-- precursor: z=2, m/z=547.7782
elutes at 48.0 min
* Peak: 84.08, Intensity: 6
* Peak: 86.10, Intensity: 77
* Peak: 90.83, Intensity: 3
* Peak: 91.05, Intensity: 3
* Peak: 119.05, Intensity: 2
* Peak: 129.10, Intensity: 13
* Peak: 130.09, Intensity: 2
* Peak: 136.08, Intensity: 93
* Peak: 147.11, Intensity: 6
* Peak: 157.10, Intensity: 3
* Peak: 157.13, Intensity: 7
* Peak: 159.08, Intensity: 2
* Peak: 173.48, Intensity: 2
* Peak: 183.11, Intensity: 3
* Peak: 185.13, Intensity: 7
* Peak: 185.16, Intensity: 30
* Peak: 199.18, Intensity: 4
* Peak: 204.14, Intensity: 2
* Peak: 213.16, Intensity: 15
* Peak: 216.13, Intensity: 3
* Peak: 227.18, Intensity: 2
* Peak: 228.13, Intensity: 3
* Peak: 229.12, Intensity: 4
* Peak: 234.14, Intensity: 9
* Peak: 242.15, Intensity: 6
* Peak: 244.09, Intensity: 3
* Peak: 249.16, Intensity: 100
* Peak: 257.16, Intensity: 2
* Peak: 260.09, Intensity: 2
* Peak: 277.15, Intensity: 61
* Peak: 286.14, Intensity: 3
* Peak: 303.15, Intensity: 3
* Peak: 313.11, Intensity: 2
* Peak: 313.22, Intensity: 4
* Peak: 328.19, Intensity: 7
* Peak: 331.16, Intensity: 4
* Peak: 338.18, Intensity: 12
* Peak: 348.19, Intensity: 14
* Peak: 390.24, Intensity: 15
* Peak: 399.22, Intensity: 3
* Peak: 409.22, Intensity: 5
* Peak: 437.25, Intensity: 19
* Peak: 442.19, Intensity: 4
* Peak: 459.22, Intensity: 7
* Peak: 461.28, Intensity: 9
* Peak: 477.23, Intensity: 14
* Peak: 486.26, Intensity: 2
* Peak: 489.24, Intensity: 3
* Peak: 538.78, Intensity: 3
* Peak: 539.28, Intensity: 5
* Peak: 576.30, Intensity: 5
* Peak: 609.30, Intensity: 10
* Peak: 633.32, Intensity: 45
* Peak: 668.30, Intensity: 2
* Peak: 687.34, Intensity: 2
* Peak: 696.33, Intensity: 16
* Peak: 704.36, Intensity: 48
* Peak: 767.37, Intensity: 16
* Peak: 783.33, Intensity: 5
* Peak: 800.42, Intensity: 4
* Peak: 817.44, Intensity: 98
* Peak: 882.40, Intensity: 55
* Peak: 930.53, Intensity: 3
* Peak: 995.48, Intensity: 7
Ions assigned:
86.10,immonium L/I
136.08,immonium Y
185.16,a2+
213.16,b2+
257.16,y2-NH3+
260.09,internal SGD
328.19,b3+
399.22,b4+
437.25,y3+
486.26,b5+
489.24,b9++
609.30,y5+
696.33,y6+
767.37,y7+
882.40,y8+
995.48,y9+
ID: VLDASGDYRV (99%)
Chemical formula: C47H75N13O17; Theoretical neutral mass: 1093.5404 Da; Share of listed intensity explained: 39%; Measured neutral mass: 1093.542 Da; Order not fixed by the main ion series: G6-D7, Y8-R9

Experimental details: The biological material was derived from Homo sapiens. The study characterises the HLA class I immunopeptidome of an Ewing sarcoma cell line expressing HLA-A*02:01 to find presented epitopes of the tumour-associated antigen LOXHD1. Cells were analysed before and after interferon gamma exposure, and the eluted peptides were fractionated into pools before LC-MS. Sample conditions: run type: fraction series; strain: SK-N-MC expressing HLA-A*02:01; material: cells; health: Ewing sarcoma; treatment: interferon gamma; dose: 100 IU/mL; time: 24 h; extract: HLA class I peptides (bb7.2 immunoprecipitation); fraction: 5. Data were acquired on peptides that had not been treated with a protease. Setup: Orbitrap Fusion, HCD.